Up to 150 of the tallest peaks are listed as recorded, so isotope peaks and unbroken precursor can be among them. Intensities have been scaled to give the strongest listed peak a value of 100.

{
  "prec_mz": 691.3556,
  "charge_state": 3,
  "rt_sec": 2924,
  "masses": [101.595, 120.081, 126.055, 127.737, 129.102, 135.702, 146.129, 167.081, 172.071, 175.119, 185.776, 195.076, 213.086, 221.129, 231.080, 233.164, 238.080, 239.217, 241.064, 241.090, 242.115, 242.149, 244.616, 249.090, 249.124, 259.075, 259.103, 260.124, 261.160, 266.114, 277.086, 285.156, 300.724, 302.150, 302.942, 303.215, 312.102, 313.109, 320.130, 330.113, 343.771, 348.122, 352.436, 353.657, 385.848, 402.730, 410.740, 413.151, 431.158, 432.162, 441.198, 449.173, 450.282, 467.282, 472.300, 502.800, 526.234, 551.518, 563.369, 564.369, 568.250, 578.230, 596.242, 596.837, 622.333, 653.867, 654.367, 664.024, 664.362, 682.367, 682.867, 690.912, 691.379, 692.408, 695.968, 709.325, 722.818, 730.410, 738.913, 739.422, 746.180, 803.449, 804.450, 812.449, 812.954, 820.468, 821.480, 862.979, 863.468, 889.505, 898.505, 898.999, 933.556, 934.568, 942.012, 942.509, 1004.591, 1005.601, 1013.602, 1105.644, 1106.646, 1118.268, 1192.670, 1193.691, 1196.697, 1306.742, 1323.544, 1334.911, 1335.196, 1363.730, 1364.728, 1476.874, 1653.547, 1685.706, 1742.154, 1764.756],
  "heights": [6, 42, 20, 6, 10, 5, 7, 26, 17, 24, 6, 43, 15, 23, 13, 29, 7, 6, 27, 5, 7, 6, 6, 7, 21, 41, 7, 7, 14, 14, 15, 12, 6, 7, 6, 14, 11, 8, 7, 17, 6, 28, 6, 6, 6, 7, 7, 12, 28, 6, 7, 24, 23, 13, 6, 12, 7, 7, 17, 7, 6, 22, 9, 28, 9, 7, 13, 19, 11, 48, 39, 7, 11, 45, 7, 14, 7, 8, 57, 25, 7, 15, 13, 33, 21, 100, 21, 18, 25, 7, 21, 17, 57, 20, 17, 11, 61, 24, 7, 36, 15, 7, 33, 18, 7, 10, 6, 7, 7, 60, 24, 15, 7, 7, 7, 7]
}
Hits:
1) (ac)-M(ox)SATFIGNSTAIQELFKR [99%]
Modifications: acetylation on the N-terminus and oxidation on M1 | Calculated monoisotopic mass: 2071.0408 Da | Matched intensity: 68% | Measured neutral mass: 2071.045 Da | Stretches of unproven order: Q13-E14
Ion assignments:
175.119 → y1
303.215 → y2
450.282 → y3
563.369 → y4
820.468 → y6
410.740 → y6++
933.556 → y7
467.282 → y7++
1004.591 → y8
502.800 → y8++
1105.644 → y9
1192.670 → y10
596.837 → y10++
1306.742 → y11
653.867 → y11++
1363.730 → y12
682.367 → y12++
738.913 → y13++
812.449 → y14++
862.979 → y15++
898.505 → y16++
942.012 → y17++
277.086 → b2
348.122 → b3
449.173 → b4
596.242 → b5
709.325 → b6
803.449 → y6-NH3
730.410 → y13-NH3++
213.086 → b2-CH4SO
259.075 → b2-H2O
330.113 → b3-H2O
431.158 → b4-H2O
578.230 → b5-H2O
249.090 → a2
320.130 → a3
568.250 → a5
172.071 → internal-GN
221.129 → internal-TF-CO
233.164 → internal-FI-CO
242.115 → internal-SAT-H2O
242.149 → internal-IQ
249.124 → internal-TF
259.103 → internal-GNS
260.124 → internal-SAT
261.160 → internal-FI
285.156 → internal-IGN
120.081 → F immonium
432.162 → b4-H2O M+1
564.369 → y4 M+1
682.867 → y12++ M+1
804.450 → y6-NH3 M+1
812.954 → y14++ M+1
898.999 → y16++ M+1
934.568 → y7 M+1
942.509 → y17++ M+1
1005.601 → y8 M+1
1106.646 → y9 M+1
1364.728 → y12 M+1

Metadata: The sample material stems from Homo sapiens. Protease for the digest: trypsin. The fragments were produced by HCD.